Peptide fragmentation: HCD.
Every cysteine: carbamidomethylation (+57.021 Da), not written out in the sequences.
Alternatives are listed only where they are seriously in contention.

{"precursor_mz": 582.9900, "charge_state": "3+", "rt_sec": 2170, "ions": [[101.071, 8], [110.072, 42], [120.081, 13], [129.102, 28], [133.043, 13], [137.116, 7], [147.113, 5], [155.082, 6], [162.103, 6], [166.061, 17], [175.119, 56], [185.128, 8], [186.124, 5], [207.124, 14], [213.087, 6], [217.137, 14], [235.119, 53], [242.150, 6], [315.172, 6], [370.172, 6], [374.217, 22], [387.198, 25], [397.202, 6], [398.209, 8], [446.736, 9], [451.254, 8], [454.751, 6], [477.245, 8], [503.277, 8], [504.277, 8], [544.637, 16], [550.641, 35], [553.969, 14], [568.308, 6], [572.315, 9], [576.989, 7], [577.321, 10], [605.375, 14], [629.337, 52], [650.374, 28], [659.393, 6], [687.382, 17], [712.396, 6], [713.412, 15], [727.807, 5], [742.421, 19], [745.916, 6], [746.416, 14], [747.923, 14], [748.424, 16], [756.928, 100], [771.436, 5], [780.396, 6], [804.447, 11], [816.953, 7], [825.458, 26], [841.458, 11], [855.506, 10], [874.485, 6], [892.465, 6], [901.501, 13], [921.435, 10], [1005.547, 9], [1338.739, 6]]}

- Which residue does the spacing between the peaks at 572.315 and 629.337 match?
  The spacing comes out at 57.022. That corresponds to glycine (G), residue mass 57.021.

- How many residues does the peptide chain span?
  The peptide has 16 residues.

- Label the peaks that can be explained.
  y1 +R = 175.119, y3 +PD = 387.198, y5 +GK = 572.315, y6 +G = 629.337, y6^2 = 315.172, y7 +I = 742.421, y8 +L = 855.506, y11^2 +RVV = 605.375, y13^2 +TD = 713.412, y14^2 +S = 756.928, y15^2 +H = 825.458, y15^3 = 550.641, b2 +PH = 235.119, b7^2 = 397.202, b8 +V = 892.465, b8^2 = 446.736, b9 +L = 1005.547, b9^2 = 503.277, y3-NH3 = 370.172, y14-H2O^2 = 747.923, a2 = 207.124, precursor-H2O^3 = 576.989, precursor-NH3^3 = 577.321, GK internal = 186.124, PD internal = 213.087, imm(H) = 110.072, y14-H2O^2 iso1 = 748.424

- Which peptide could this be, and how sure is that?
  * PHSTDRVVLIGGKPDR	almost certain, 99%